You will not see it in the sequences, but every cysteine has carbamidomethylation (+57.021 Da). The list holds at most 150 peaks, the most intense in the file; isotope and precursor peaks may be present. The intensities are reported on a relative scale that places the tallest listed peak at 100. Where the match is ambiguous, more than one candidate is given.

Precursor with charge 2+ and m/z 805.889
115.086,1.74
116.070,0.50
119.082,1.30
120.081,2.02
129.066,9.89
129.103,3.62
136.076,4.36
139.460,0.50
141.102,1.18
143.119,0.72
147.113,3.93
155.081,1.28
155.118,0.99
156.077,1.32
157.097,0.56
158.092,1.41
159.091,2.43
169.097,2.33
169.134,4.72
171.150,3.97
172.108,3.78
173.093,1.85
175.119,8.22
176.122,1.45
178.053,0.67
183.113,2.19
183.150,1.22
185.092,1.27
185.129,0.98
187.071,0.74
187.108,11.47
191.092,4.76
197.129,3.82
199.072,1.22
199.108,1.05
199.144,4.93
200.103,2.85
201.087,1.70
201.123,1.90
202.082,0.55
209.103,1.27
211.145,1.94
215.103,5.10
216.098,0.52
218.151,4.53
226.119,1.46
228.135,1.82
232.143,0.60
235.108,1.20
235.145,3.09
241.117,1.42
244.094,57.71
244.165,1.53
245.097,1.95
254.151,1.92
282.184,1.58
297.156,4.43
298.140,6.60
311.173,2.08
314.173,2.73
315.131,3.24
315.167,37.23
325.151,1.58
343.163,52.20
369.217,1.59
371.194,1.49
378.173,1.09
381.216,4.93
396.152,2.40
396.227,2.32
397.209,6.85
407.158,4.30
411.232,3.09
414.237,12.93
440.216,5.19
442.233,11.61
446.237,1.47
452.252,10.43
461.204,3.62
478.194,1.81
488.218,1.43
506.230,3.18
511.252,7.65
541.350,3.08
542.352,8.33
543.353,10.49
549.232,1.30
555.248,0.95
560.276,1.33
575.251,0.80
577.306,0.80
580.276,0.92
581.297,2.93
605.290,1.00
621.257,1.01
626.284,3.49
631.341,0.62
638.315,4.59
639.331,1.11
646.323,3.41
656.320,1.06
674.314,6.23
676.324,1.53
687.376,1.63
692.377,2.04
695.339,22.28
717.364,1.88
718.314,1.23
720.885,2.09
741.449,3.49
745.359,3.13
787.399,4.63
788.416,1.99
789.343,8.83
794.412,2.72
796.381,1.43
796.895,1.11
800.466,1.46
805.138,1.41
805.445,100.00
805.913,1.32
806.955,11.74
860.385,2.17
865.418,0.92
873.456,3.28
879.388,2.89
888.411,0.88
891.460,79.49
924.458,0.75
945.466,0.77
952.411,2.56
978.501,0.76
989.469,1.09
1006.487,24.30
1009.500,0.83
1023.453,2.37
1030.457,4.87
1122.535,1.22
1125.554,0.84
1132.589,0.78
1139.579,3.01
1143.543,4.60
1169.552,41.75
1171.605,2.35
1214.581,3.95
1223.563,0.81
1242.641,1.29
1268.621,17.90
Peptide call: GADVVYDPVGGEAYAK - 99%
Elemental formula: C72H107N17O25
Calculated mass: 1609.7624 Da
Backbone bonds with an ion: 14 of 15
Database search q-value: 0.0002
Protein's organism: Streptomyces rimosus
Residues the ladder does not order: G1-A2
Matched peaks:
129.066 b2
129.103 y1-H2O
136.076 immonium Y
147.113 y1
157.097 internal-VG
169.134 internal-PV-CO
171.150 internal-VV-CO
173.093 internal-EA-CO
187.071 internal-AD
187.108 internal-DV-CO
197.129 internal-PV
199.144 internal-VV
201.087 internal-EA
201.123 y2-NH3
215.103 internal-DV
216.098 a3
218.151 y2
235.108 internal-AY
244.094 b3
245.097 b3 iso1
254.151 internal-PVG
311.173 internal-PVGG
314.173 internal-DVV
315.131 internal-GGEA
315.167 a4
325.151 b4-H2O
343.163 b4
381.216 y3
414.237 a5
440.216 internal-PVGGE
442.233 b5
446.237 y9^2+
452.252 y4
511.252 internal-PVGGEA
581.297 y5
605.290 b6
638.315 y6
695.339 y7
794.412 y8
796.895 precursor-H2O^2+
873.456 y9-H2O
891.460 y9
989.469 y10-NH3
1006.487 y10
1169.552 y11
1268.621 y12

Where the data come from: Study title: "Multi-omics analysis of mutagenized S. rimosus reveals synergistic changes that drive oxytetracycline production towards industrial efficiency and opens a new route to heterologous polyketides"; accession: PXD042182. Sampled organism(s): Streptomyces rimosus subsp. rimosus. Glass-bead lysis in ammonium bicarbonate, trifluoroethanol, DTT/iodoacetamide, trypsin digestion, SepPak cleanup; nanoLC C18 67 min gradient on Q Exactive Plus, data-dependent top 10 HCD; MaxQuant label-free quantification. Conditions of this sample: material: cells. Proteolysis: trypsin. Multiply charged fragments may be listed at their singly charged m/z, since the data were charge-deconvoluted.